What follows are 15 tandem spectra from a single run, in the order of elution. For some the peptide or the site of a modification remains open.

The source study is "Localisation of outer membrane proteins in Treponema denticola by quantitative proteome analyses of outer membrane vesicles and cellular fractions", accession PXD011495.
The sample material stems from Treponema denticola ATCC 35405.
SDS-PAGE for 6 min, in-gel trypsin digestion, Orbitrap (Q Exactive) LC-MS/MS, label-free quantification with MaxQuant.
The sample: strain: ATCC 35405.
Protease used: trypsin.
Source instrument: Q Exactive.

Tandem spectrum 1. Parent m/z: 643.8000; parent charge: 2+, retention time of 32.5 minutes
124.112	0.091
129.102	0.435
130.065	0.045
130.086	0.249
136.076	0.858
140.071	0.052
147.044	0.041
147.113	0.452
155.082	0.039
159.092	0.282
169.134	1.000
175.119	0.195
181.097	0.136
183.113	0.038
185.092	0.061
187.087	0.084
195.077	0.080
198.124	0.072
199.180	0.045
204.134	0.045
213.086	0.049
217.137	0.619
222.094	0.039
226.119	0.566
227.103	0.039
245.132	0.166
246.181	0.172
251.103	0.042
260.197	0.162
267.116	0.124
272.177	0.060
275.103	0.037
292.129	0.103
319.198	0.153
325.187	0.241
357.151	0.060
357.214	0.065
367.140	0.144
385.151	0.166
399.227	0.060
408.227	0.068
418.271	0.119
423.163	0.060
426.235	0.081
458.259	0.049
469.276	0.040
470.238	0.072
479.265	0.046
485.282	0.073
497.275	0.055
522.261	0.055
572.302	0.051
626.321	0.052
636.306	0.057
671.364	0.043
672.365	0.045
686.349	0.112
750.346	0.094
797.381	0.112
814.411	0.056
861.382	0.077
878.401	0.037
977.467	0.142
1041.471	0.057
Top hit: LMYQNNM(+15.99)EVK with an M+1 precursor
Confidence: 99%
Next best: n/a
Modified residues: oxidation on M7 | Precursor neutral mass: 1285.585 Da (M+1 peak)
Ion assignments:
129.102,y1-H2O
130.086,y1-NH3
136.076,immonium Y
147.113,y1
217.137,a2
245.132,b2
246.181,y2
357.151,int QNN
357.214,y3-H2O
458.259,y4-CH4SO
522.261,y4
572.302,y5-CH4SO
636.306,y5
686.349,y6-CH4SO
750.346,y6
814.411,y7-CH4SO
861.382,y7-NH3
878.401,y7
977.467,y8-CH4SO
1041.471,y8

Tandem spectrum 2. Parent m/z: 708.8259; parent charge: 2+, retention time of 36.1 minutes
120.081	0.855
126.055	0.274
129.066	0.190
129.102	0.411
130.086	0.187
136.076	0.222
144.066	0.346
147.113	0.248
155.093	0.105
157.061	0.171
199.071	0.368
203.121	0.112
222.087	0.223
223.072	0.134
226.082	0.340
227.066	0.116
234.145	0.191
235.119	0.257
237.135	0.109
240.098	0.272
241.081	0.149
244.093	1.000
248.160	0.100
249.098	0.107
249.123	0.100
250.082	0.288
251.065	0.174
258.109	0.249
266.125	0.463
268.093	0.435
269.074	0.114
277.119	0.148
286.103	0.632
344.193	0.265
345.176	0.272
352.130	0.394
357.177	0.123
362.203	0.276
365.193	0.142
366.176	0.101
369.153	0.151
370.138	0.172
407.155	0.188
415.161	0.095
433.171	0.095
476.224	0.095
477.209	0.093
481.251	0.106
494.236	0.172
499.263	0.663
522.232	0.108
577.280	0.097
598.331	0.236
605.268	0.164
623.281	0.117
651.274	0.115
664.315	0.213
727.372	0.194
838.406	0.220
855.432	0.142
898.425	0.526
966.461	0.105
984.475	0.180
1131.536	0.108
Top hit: (+42.01)-ENFEQEVHQSK
Confidence: 70%
Next best: n/a
Precursor neutral mass: 1415.637 Da
Ion assignments:
120.081,immonium F
129.102,y1-H2O
130.086,y1-NH3
144.066,a1
147.113,y1
234.145,y2
237.135,int VH
249.123,int FE-CO
258.109,a2
266.125,int HQ
268.093,b2-H2O
269.074,b2-NH3
277.119,int FE
286.103,b2
344.193,y3-H2O
345.176,y3-NH3
357.177,int QEV
362.203,y3
365.193,int VHQ
366.176,int EVH
415.161,b3-H2O
433.171,b3
481.251,y4-H2O
494.236,int QEVH
499.263,y4
598.331,y5
727.372,y6
838.406,y7-NH3
855.432,y7
966.461,y8-H2O
984.475,y8
1131.536,y9

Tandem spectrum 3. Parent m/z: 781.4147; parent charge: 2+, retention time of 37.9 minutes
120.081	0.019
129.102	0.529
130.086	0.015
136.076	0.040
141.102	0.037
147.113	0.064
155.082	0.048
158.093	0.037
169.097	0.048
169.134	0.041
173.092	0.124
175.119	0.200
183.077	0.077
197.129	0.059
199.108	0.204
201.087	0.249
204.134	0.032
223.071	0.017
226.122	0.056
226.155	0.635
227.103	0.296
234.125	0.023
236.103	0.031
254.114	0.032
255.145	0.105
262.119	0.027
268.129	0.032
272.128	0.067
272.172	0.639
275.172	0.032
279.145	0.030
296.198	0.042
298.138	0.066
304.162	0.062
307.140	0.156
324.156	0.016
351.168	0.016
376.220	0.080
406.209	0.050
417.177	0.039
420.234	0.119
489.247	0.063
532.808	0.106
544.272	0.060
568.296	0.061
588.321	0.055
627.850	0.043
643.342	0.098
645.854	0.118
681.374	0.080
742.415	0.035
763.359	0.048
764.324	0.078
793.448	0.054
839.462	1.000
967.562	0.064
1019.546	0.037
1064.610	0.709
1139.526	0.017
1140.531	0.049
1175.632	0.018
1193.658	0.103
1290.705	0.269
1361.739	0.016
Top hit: EAAPEPKPVVE(+14.02)EPR
Confidence: 45%
Next best: EAAPEPKPVVEE(+14.02)PR (45%)
These differ only in where the modification sits.
Precursor neutral mass: 1560.815 Da
Ion assignments (best match):
141.102,int AP-CO
158.093,y1-NH3
169.097,int AP
169.134,int PV-CO
173.092,a2
175.119,y1
183.077,b2-H2O
197.129,int PV
199.108,int PE-CO
201.087,b2
226.155,int PK
227.103,int PE
254.114,b3-H2O
255.145,y2-NH3
272.128,b3
272.172,y2
296.198,int PVV
298.138,int APE
324.156,int PEP
351.168,b4-H2O
420.234,y7^2+
532.808,y9^2+
544.272,y4
568.296,int PVVE(+14.02)E
588.321,y10-H2O^2+
643.342,y5
645.854,y11^2+
681.374,y12^2+
742.415,y6
839.462,y7
967.562,y8
1064.610,y9
1175.632,y10-H2O
1193.658,y10
1290.705,y11
1361.739,y12

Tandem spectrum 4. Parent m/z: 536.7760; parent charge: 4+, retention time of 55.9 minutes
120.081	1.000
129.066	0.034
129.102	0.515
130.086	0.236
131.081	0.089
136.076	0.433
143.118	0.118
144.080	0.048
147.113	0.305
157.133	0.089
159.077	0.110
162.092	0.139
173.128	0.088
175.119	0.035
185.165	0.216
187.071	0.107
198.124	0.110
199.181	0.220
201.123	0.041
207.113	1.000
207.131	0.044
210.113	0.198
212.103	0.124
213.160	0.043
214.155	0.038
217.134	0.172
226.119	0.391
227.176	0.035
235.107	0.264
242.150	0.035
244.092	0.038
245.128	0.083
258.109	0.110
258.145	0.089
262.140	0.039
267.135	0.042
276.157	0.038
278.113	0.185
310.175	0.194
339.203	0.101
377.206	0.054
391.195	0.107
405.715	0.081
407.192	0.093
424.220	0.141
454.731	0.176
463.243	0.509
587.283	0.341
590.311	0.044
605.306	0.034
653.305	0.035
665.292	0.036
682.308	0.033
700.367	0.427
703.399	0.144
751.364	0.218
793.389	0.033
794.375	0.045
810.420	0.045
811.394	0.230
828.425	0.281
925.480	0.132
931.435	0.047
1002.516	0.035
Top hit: SFLISADQAHALHPNYTEK with an M+2 precursor
Confidence: 75%
Next best: n/a
Precursor neutral mass: 2143.075 Da (M+2 peak)
Ion assignments:
120.081,immonium F
129.102,y1-H2O
130.086,y1-NH3
136.076,immonium Y
147.113,y1
207.113,a2
235.107,b2
258.145,y2-H2O
276.157,y2
377.206,y3
605.306,y10^2+
751.364,y6
793.389,b15-NH3^2+

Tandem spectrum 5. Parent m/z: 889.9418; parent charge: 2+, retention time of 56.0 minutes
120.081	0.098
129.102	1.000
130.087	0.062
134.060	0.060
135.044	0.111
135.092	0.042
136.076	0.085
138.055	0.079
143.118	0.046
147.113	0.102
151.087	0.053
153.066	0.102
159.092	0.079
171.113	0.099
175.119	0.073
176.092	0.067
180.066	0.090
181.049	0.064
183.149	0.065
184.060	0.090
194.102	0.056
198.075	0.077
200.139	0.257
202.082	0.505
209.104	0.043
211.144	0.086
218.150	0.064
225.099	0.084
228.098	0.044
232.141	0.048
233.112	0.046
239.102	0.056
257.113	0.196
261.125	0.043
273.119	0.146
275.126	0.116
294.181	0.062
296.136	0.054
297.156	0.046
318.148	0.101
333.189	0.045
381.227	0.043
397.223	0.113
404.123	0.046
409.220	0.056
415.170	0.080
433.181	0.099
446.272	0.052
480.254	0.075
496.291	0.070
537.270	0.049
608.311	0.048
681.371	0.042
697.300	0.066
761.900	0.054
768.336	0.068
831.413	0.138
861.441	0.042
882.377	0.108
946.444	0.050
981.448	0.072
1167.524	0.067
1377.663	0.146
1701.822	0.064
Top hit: SNAKPLWVNAC(+57.02)NEFK with an M+1 precursor
Confidence: 99%
Next best: n/a
Modified residues: carbamidomethylation on C11 | Precursor neutral mass: 1777.869 Da (M+1 peak)
Ion assignments:
120.081,immonium F
129.102,y1-H2O
130.087,y1-NH3
147.113,y1
159.092,immonium W
202.082,b2
273.119,b3
294.181,y2
397.223,int PLW
404.123,int C(+57.02)NE
433.181,y7-NH3^2+
480.254,b5-H2O
496.291,int PLWV
537.270,y4
681.371,int PLWVNA
697.300,y5
768.336,y6
882.377,y7
981.448,y8
1167.524,y9
1377.663,y11

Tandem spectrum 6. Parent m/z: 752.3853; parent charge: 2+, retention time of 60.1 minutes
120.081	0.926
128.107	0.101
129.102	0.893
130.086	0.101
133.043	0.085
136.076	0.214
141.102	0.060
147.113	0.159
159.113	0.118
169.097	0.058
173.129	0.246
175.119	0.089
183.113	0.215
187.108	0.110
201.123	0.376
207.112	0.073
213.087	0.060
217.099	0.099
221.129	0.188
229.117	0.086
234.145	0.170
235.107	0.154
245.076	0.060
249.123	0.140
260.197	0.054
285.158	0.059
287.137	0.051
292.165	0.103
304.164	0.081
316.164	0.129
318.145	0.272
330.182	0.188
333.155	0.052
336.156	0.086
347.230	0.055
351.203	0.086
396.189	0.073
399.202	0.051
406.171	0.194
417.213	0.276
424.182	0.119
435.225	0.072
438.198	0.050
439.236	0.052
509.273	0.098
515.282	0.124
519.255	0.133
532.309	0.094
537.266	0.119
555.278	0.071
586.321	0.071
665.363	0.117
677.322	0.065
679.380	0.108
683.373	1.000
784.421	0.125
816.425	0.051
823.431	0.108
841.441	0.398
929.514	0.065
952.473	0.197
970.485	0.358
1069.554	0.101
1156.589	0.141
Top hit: VTFSVEGTPAN(-17.03)GTLK
Confidence: 65%
Next best: n/a
Precursor neutral mass: 1502.756 Da
Ion assignments:
120.081,immonium F
129.102,y1-H2O
130.086,y1-NH3
141.102,int PA-CO
147.113,y1
159.113,int SV-CO
169.097,int PA
173.129,a2
183.113,b2-H2O
187.108,int SV
201.123,b2
207.112,int FS-CO
217.099,int FS-H2O
221.129,int TF-CO
229.117,int VE
235.107,int FS
249.123,int TF
260.197,y2
318.145,int TFS-H2O
330.182,b3-H2O
336.156,int TFS
417.213,b4-H2O
424.182,int PAN(-17.03)GT
435.225,b4
515.282,y5
537.266,int PAN(-17.03)GTL
586.321,y6
665.363,y7-H2O
683.373,y7
784.421,y8
823.431,y9-H2O
841.441,y9
952.473,y10-H2O
970.485,y10
1069.554,y11
1156.589,y12

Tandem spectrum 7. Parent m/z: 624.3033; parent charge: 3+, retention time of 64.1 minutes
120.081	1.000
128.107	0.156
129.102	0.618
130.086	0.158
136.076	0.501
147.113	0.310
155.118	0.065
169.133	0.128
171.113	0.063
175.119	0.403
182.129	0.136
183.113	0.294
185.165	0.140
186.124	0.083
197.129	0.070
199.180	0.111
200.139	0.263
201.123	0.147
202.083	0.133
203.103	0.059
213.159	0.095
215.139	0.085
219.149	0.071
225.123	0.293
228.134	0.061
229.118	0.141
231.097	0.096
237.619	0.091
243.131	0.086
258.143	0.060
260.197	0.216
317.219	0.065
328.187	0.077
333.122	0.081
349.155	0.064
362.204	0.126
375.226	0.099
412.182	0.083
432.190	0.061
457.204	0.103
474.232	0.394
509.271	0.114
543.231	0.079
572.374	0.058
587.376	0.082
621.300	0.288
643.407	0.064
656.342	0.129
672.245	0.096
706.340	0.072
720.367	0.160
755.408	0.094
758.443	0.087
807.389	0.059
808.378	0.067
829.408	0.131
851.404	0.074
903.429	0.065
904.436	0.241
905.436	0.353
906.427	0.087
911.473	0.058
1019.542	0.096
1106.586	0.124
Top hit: QDDKDSPVTEVFFSQK with an M+1 precursor
Confidence: 90%
Next best: n/a
Modified residues: none | Precursor neutral mass: 1869.888 Da (M+1 peak)
Ion assignments:
120.081,immonium F
129.102,y1-H2O
130.086,y1-NH3
147.113,y1
258.143,y2-NH3
362.204,y3
509.271,y4
656.342,y5
672.245,b6-NH3
755.408,y6

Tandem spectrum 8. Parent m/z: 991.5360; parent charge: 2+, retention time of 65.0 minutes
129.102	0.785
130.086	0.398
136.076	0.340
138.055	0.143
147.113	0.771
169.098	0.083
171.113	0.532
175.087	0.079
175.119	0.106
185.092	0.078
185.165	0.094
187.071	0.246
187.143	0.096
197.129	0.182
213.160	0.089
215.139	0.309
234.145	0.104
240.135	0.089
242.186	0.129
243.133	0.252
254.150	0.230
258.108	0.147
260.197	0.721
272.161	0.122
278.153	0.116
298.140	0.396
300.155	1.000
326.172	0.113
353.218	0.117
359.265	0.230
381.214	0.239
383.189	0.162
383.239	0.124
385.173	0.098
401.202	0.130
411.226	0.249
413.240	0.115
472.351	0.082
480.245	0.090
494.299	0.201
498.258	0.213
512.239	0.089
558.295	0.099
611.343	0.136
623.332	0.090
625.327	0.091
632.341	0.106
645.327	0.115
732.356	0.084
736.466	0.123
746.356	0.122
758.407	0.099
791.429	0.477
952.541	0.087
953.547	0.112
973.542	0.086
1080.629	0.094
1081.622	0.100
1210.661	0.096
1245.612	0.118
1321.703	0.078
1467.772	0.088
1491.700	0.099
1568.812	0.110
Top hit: LGELTEQEKTDYTLVLK with an M+2 precursor
Confidence: 75%
Next best: LGELTEQ(+0.98)EKTDYTLVLK with an M+1 precursor (25%)
Either deamidation, or the instrument picked a heavier isotope.
Precursor neutral mass: 1981.057 Da (M+2 peak)
Ion assignments (best match):
129.102,y1-H2O
130.086,y1-NH3
136.076,immonium Y
147.113,y1
171.113,b2
242.186,y2-H2O
260.197,y2
272.161,a3
300.155,b3
359.265,y3
401.202,int GELT
413.240,b4
472.351,y4
736.466,y6
952.541,y8
953.547,y8 M+1
1080.629,y9

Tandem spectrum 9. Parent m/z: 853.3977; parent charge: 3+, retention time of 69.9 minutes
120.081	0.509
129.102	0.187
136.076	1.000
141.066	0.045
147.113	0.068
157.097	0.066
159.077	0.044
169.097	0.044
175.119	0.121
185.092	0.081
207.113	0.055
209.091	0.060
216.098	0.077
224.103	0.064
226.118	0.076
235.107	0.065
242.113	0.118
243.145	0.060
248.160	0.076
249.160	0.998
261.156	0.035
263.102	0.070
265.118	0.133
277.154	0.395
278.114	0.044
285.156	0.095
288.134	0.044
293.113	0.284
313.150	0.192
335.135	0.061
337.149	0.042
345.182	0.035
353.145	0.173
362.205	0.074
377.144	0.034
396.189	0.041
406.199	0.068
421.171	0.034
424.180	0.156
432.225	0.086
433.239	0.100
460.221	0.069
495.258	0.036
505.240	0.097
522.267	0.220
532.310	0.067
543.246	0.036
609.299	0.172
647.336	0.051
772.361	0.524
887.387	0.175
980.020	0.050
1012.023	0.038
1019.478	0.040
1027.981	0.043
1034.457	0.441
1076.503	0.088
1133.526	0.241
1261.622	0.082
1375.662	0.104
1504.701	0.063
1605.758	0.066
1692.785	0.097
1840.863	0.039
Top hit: IYEPSGAFSTENKVFDYSPYSR with an M+1 precursor
Confidence: 90%
Next best: n/a
Modified residues: none | Precursor neutral mass: 2557.171 Da (M+1 peak)
Ion assignments:
120.081,immonium F
136.076,immonium Y
157.097,int PS-CO
175.119,y1
185.092,int PS
207.113,int FS-CO
216.098,int SGA
224.103,int PSG-H2O
235.107,int FS
242.113,int PSG
243.145,int NK
249.160,a2
263.102,int FD
265.118,int YE-CO
277.154,b2
293.113,int YE
313.150,int PSGA
406.199,b3
460.221,int PSGAF
505.240,y4-NH3
522.267,y4
609.299,y5
772.361,y6
887.387,y7
1027.981,y18^2+
1034.457,y8
1076.503,y19^2+
1133.526,y9
1261.622,y10
1375.662,y11
1504.701,y12
1605.758,y13
1692.785,y14

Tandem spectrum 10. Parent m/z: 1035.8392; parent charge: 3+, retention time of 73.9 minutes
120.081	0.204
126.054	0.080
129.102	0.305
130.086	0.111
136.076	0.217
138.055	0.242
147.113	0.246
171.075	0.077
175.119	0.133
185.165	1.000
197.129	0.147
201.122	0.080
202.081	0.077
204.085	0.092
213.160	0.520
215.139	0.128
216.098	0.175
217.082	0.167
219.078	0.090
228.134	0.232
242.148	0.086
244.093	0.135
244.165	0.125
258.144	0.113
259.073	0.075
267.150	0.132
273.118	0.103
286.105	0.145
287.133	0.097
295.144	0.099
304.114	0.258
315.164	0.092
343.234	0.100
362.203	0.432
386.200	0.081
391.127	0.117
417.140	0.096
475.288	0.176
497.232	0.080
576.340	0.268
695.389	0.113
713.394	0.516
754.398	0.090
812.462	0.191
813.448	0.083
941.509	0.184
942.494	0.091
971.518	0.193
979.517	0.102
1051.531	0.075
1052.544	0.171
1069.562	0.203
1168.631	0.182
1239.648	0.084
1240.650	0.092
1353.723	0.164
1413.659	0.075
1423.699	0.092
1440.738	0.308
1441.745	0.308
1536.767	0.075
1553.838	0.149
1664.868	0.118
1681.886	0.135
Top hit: VITDSM(+15.99)NEMASGAVQISNAVQEVHTISQK with an M+2 precursor
Confidence: 50%
Next best: VITDSMNEM(+15.99)ASGAVQISNAVQEVHTISQK with an M+2 precursor (40%); VITDSMN(+0.98)EM(+15.99)ASGAVQISNAVQEVHTISQK with an M+1 precursor (5%)
Precursor neutral mass: 3104.496 Da (M+2 peak)
Ion assignments (best match):
129.102,y1-H2O
130.086,y1-NH3
147.113,y1
185.165,a2
197.129,int IT-H2O
201.122,int IS
202.081,int SN
213.160,b2
215.139,int IT
216.098,int SQ
217.082,int TD
228.134,int VQ
242.148,int QI
244.093,int NE
258.144,y2-NH3
273.118,int SNA
286.105,int TDS-H2O
287.133,int ASGA
304.114,int TDS
315.164,int ISN
362.203,y3
391.127,int M(+15.99)NE
475.288,y4
576.340,y5
695.389,y6-H2O
713.394,y6
812.462,y7
941.509,y8
1052.544,y9-NH3
1069.562,y9
1168.631,y10
1353.723,y12
1440.738,y13
1441.745,y13 M+1
1553.838,y14
1664.868,y15-NH3
1681.886,y15

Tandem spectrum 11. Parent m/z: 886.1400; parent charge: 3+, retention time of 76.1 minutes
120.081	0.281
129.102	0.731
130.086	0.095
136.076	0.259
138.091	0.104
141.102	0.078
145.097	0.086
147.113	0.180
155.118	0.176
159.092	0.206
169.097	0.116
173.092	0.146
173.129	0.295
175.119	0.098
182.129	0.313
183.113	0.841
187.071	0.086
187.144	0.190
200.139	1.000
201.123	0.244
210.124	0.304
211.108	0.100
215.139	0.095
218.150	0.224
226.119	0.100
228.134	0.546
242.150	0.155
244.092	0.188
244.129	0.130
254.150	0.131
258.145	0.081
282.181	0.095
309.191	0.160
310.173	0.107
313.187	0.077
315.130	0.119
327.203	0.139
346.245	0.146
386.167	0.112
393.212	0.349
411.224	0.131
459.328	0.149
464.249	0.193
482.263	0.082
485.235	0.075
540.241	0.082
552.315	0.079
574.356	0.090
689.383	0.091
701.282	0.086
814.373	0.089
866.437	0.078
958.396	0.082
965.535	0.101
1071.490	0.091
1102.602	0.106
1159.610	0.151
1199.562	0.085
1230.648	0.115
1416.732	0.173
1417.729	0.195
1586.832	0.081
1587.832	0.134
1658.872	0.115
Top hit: QVVTAAADGALAGIWAGHYIDDIKAK with an M+2 precursor
Confidence: 99%
Next best: n/a
Modified residues: none | Precursor neutral mass: 2655.398 Da (M+2 peak)
Ion assignments:
129.102,y1-H2O
130.086,y1-NH3
136.076,immonium Y
145.097,int TA-CO
147.113,y1
159.092,immonium W
173.092,int TA
187.071,int AD
200.139,a2
201.123,y2-NH3
210.124,b2-H2O
211.108,b2-NH3
218.150,y2
226.119,int TAA-H2O
228.134,b2
242.150,int GAL
244.092,int ADG
244.129,int TAA
309.191,b3-H2O
310.173,b3-NH3
313.187,int GALA
315.130,int AADG
327.203,b3
346.245,y3
411.224,b4-NH3
459.328,y4
482.263,b5-NH3
552.315,b6-H2O
574.356,y5
689.383,y6
866.437,b10-H2O
965.535,y8
1159.610,y10
1230.648,y11
1416.732,y12
1417.729,y12 M+1
1586.832,y14
1587.832,y14 M+1

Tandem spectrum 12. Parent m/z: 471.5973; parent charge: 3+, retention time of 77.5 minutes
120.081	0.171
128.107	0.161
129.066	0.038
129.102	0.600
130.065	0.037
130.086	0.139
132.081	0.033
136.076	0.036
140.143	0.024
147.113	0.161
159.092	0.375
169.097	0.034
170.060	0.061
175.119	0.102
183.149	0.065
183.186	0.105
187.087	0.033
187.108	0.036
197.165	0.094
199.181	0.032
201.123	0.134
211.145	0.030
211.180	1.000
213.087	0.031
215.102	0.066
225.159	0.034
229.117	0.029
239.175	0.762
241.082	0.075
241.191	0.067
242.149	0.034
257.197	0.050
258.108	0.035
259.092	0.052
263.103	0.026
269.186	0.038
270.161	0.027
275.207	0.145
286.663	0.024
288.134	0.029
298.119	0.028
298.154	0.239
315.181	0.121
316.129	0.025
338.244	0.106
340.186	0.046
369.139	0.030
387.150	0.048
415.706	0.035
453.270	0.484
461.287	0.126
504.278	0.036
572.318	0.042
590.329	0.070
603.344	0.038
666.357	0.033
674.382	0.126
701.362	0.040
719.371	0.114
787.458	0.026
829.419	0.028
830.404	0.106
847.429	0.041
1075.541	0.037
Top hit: (+26.02)-IVVDIQEEWKK
Confidence: 90%
Next best: n/a
Modified residues: an acetaldehyde adduct on the N-terminus | Mass error: -0.7 ppm | Precursor neutral mass: 1411.770 Da
Ion assignments:
129.102,y1-H2O
130.086,y1-NH3
147.113,y1
159.092,immonium W
187.108,int VD-CO
201.123,int DI-CO
211.180,a2
215.102,int VD
229.117,int DI
239.175,b2
241.082,int EE-H2O
242.149,int IQ
257.197,y2-H2O
258.108,int QE
259.092,int EE
275.207,y2
286.663,y4-H2O^2+
288.134,int EW-CO
298.119,int EW-H2O
315.181,int WK
316.129,int EW
338.244,b3
369.139,int QEE-H2O
387.150,int QEE
415.706,y6-NH3^2+
453.270,b4
461.287,y3
572.318,y4-H2O
590.329,y4
701.362,y5-H2O
719.371,y5
829.419,y6-H2O
830.404,y6-NH3
847.429,y6
1075.541,y8

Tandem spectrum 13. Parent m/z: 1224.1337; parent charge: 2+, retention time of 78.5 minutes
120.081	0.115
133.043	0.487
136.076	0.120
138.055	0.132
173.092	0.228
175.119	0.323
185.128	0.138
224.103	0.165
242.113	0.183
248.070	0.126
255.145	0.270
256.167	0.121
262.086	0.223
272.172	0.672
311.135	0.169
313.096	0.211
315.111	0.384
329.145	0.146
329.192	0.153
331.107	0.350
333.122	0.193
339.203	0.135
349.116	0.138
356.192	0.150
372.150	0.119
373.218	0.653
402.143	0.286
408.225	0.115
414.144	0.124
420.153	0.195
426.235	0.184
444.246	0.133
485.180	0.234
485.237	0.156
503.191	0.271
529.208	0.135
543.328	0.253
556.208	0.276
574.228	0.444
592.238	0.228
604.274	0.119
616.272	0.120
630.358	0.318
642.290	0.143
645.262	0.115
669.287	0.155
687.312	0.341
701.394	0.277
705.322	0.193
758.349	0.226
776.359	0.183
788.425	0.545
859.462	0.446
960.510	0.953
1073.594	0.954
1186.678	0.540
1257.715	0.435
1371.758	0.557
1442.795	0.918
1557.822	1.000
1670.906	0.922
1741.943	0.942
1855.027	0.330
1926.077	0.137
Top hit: ATC(+57.02)STALALDANAIITASASGITPR with an M+1 precursor
Confidence: 99%
Next best: n/a
Modified residues: carbamidomethylation on C3 | Precursor neutral mass: 2446.253 Da (M+1 peak)
Ion assignments:
133.043,immonium C(cam)
173.092,b2
175.119,y1
185.128,int AL
248.070,int C(+57.02)S
255.145,y2-NH3
256.167,int ALA
262.086,int TC(+57.02)
272.172,y2
315.111,b3-H2O
331.107,int TC(+57.02)S-H2O
333.122,b3
349.116,int TC(+57.02)S
356.192,y3-NH3
372.150,int DANA
373.218,y3
402.143,b4-H2O
420.153,b4
503.191,b5-H2O
543.328,y5
574.228,b6-H2O
592.238,b6
630.358,y6
687.312,b7-H2O
701.394,y7
705.322,b7
758.349,b8-H2O
776.359,b8
788.425,y8
859.462,y9
960.510,y10
1073.594,y11
1186.678,y12
1257.715,y13
1371.758,y14
1442.795,y15
1557.822,y16
1670.906,y17
1741.943,y18
1855.027,y19
1926.077,y20

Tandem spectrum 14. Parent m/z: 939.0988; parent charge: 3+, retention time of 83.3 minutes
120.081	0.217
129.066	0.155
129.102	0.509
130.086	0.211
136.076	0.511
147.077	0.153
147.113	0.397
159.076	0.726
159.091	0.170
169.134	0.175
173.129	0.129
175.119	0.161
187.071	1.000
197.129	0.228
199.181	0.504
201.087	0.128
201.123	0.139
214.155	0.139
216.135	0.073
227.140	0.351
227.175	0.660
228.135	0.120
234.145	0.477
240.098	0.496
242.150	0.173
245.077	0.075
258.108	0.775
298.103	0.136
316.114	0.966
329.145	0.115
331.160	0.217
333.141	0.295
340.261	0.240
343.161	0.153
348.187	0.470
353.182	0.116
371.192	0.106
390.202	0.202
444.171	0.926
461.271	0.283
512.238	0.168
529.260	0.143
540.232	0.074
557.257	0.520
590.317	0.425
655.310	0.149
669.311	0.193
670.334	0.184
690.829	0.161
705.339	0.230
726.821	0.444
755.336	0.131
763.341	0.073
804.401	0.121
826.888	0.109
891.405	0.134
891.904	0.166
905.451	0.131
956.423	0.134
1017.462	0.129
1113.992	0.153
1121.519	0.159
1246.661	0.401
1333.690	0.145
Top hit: DAEQIIILMGSGADTVEETVDELNSK, carrying a calcium ion in place of two protons (+37.947 Da) at an undetermined site
Confidence: 90%
Next best: n/a
Precursor neutral mass: 2814.275 Da
Ion assignments:
129.066,int GA
129.102,y1-H2O
130.086,y1-NH3
147.113,y1
159.076,a2
173.129,int TV-CO
187.071,b2
199.181,int II-CO
201.087,int AE
201.123,int TV
214.155,int QI-CO
216.135,y2-H2O
227.175,int II
228.135,int LN
234.145,y2
240.098,int EQ-H2O
242.150,int QI
245.077,int DE
258.108,int EQ
298.103,b3-H2O
316.114,b3
329.145,int AEQ
331.160,y3-NH3
340.261,int III
348.187,y3
353.182,int EQI-H2O
371.192,int EQI
444.171,b4
461.271,y4
529.260,a5
540.232,b5-NH3
557.257,b5
590.317,y5
670.334,b6
705.339,y6
804.401,y7
905.451,y8
1017.462,y9-NH3
1121.519,y21-NH3^2+

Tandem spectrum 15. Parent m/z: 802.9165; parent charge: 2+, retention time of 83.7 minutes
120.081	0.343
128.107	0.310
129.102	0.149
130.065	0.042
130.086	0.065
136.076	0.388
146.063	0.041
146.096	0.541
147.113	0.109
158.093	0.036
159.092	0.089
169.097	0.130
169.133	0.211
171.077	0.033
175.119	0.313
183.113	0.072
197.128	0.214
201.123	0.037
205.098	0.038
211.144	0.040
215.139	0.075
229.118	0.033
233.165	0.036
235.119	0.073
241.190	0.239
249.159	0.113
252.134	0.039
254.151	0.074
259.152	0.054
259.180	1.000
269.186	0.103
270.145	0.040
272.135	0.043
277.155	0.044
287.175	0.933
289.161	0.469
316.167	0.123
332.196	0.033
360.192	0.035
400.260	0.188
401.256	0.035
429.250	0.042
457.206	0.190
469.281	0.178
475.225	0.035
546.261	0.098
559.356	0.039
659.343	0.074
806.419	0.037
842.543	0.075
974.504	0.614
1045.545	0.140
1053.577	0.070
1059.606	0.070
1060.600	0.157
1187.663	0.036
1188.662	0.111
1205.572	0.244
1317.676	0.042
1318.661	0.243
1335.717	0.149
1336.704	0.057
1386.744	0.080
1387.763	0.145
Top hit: (+26.02)-IFLC(+57.02)APAFIAADNR
Confidence: 80%
Next best: n/a
Precursor neutral mass: 1603.818 Da
Ion assignments:
120.081,immonium F
158.093,y1-NH3
169.097,int AP
175.119,y1
259.180,a2
272.135,y2-NH3
287.175,b2
289.161,y2
316.167,int PAF
332.196,int AFI
400.260,b3
429.250,int PAFI
475.225,y4
546.261,y5
659.343,y6
806.419,y7
974.504,y9
1045.545,y10
1205.572,y11
1318.661,y12